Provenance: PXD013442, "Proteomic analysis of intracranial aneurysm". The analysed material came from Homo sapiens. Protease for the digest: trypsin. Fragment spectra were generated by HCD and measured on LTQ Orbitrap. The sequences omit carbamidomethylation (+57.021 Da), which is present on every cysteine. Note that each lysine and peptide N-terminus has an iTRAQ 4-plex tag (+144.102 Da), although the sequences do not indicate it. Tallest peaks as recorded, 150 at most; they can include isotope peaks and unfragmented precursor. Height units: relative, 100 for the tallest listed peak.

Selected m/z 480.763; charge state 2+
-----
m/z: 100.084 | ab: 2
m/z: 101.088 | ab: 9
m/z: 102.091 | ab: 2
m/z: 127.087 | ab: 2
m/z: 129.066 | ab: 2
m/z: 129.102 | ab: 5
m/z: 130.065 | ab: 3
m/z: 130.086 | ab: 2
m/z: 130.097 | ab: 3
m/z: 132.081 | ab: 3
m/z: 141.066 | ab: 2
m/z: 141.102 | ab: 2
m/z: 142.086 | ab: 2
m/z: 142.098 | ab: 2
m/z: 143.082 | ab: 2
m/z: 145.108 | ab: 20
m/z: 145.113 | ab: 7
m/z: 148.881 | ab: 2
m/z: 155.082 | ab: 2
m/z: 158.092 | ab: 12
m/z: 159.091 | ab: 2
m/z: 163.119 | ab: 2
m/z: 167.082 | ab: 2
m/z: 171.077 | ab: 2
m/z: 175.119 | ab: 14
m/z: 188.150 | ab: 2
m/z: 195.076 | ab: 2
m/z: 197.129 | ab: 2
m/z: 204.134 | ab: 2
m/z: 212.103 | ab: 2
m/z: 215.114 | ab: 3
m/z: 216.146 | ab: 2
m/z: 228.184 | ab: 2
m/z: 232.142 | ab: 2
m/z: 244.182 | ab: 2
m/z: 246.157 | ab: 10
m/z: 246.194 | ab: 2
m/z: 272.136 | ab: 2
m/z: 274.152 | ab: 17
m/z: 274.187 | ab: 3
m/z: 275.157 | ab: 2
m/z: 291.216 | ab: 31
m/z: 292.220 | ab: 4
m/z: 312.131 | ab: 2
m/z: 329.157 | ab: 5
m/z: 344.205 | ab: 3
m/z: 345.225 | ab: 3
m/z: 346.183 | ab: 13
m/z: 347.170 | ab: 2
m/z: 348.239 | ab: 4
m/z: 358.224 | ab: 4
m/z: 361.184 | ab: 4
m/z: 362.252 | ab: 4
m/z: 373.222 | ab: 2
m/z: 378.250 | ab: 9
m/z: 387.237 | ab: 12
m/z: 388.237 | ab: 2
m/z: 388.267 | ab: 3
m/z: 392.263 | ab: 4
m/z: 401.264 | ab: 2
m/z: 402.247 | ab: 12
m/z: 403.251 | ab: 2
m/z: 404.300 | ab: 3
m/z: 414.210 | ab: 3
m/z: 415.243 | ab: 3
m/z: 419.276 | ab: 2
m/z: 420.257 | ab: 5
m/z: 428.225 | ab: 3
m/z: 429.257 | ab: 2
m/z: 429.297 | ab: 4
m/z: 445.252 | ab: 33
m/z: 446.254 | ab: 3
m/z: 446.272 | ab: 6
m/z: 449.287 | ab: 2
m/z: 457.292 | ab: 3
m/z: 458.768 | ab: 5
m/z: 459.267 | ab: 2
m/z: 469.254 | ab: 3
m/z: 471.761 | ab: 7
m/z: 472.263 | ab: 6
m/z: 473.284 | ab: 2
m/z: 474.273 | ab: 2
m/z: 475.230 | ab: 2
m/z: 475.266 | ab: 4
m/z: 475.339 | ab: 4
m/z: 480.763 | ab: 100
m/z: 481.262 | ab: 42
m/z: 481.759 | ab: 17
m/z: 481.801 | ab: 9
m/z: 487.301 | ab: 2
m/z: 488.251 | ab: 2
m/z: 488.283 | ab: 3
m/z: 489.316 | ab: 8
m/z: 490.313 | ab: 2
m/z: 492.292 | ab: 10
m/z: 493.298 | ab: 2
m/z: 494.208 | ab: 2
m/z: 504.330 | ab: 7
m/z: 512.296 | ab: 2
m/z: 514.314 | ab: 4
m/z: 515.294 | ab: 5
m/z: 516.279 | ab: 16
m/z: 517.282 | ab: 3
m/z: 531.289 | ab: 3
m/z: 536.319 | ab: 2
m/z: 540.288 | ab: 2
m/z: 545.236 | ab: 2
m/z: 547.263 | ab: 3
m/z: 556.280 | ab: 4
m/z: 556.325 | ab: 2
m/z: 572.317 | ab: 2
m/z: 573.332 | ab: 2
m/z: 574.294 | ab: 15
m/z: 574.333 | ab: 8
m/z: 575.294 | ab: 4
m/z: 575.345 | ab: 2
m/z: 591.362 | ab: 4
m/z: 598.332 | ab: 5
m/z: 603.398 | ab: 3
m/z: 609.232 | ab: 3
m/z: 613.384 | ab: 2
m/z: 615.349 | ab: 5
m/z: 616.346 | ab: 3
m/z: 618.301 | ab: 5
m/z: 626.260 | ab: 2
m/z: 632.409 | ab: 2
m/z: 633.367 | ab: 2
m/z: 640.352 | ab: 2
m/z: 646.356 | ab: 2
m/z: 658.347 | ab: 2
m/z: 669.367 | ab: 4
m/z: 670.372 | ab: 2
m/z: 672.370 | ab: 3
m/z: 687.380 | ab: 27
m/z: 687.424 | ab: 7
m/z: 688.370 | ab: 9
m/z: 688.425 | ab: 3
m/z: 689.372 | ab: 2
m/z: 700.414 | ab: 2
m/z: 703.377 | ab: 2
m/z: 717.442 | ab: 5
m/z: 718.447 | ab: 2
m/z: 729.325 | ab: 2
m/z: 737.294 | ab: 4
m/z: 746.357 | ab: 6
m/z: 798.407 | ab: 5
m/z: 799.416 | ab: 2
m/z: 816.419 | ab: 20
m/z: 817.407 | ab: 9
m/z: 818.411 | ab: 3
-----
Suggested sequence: EIEVGGGR (0.99)
Mods: only the fixed ones
Formula: C37[13C]3H69N12[15N]O14
Calculated monoisotopic mass: 959.5158 Da
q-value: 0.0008
Protein: Small ribosomal subunit protein eS7 (RPS7, P62081)
Neutral mass: 959.511 Da
Labelled peaks:
175.119	y1
232.142	y2
346.183	y4
445.252	y5
574.294	y6
687.380	y7
274.152	b1
387.237	b2
516.279	b3
615.349	b4
672.370	b5
158.092	y1-NH3
215.114	y2-NH3
272.136	y3-NH3
329.157	y4-NH3
428.225	y5-NH3
556.280	y6-H2O
669.367	y7-H2O
246.157	a1
488.283	a3
471.761	p-H2O++
480.763	p++
145.108	whole tag
275.157	b1 isotope
388.237	b2 isotope
446.254	y5 isotope
472.263	p-H2O++ isotope
481.262	p++ isotope
481.759	p++ 2nd isotope
517.282	b3 isotope
575.294	y6 isotope
670.372	y7-H2O isotope